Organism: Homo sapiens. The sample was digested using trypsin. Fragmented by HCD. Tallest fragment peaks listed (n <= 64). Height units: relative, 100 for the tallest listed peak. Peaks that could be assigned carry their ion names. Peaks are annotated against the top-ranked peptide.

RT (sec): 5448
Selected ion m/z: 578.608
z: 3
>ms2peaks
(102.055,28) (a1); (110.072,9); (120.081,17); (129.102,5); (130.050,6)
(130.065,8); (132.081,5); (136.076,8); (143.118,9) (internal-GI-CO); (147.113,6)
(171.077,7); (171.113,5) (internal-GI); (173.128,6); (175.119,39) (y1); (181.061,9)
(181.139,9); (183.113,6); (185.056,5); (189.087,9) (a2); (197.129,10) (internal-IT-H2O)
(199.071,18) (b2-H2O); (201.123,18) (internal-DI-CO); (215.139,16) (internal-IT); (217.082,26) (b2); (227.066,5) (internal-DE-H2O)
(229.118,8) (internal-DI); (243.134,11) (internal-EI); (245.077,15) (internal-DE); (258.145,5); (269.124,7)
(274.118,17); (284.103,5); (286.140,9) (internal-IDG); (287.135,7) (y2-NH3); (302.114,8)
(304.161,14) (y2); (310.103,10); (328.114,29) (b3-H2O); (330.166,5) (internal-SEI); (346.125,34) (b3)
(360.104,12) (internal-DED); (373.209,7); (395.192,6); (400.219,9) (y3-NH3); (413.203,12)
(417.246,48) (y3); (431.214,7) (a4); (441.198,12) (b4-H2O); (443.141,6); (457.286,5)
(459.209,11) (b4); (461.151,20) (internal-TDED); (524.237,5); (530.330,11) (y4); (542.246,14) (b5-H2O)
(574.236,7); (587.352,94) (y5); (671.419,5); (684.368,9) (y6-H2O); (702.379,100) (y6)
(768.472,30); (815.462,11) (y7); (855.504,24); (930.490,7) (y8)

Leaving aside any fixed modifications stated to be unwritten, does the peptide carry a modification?
Negative.

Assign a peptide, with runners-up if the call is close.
{"ESEITDEDIDGILER": "near certain, 99%"}